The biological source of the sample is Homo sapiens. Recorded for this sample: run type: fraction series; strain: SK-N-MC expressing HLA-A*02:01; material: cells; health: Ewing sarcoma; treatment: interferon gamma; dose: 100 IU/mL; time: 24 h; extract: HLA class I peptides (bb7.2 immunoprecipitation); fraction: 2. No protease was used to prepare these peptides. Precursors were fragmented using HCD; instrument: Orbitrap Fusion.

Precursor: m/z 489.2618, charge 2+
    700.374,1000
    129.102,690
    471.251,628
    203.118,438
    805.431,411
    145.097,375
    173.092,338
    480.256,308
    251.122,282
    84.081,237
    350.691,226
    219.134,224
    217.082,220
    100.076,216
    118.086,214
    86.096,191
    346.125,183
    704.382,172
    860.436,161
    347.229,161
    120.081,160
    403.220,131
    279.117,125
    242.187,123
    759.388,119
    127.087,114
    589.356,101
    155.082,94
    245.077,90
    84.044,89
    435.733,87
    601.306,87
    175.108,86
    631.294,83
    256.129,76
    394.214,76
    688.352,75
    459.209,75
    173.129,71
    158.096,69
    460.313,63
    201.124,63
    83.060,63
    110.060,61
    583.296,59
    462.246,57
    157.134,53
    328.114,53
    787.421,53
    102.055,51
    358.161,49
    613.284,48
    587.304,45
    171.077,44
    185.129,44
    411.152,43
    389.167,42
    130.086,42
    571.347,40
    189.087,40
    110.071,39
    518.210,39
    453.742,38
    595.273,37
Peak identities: y1 at 118.086 | y2 at 219.134 | y3 at 347.229 | y4 at 460.313 | y5 at 589.356 | y6 at 704.382 | y7 at 805.431 | y7^2+ at 403.220 | y8^2+ at 453.742 | b2 at 173.092 | b4 at 389.167 | b5 at 518.210 | b6 at 631.294 | b7 at 759.388 | b8 at 860.436 | y1-18 at 100.076 | y2-18 at 201.124 | y5-18 at 571.347 | y7-18 at 787.421 | y7-18^2+ at 394.214 | b2-18 at 155.082 | b3-18 at 256.129 | b6-18 at 613.284 | a2 at 145.097 | precursor-18^2+ at 480.256 | internal TDE-18 at 328.114 | internal TDE at 346.125 | internal DEL at 358.161 | internal TDEL at 459.209 | immonium E-18 at 84.044 | immonium K-17 at 84.081 | immonium L/I at 86.096 | immonium E at 102.055
Plausible peptides:
- ATTDELKTV (99%)
Calculated mass: 976.5077 Da; Precursor error: +1.4 ppm; Explained intensity: 47%; Observed mass: 976.509 Da; Order not shown by the fragments: none